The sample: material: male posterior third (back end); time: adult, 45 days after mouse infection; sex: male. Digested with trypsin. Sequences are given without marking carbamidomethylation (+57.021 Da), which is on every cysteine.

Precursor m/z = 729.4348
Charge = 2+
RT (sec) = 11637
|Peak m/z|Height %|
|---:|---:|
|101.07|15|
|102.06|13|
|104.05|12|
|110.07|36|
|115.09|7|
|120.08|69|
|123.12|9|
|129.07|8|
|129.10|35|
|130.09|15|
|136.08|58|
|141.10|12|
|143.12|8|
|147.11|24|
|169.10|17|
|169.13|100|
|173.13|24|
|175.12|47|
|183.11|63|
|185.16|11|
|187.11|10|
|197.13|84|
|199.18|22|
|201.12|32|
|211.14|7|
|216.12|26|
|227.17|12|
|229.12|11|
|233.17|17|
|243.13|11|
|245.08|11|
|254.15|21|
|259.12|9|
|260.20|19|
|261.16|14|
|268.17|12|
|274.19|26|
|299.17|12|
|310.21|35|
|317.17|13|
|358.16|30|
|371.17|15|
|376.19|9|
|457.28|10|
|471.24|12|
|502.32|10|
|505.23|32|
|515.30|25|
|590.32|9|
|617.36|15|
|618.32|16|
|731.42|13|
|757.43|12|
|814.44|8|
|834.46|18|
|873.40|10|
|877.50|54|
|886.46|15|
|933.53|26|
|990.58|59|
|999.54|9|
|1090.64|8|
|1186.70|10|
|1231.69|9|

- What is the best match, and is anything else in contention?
  * ISAPVIFIDEILK - 99%

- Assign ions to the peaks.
  102.06 immonium E; 120.08 immonium F; 129.10 y1-H2O; 130.09 y1-NH3; 147.11 y1; 173.13 a2; 183.11 b2-H2O; 201.12 b2; 254.15 b3-H2O; 260.20 y2; 268.17 internal APV; 310.21 internal PVI; 358.16 internal IDE; 376.19 internal FID; 457.28 internal PVIF; 471.24 internal IDEI; 502.32 y4; 505.23 internal FIDE; 617.36 y5; 877.50 y7; 990.58 y8; 1186.70 y10

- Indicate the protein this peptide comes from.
  Calcium-transporting ATPase (A0A5K4EN06), residues 1031 to 1043 (other genes whose proteins hold it: 2).

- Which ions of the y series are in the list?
  y1, y2, y4, y5, y7, y8 and y10.

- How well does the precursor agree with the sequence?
  With a calculated m/z of 729.4343, the error comes to +0.6 ppm.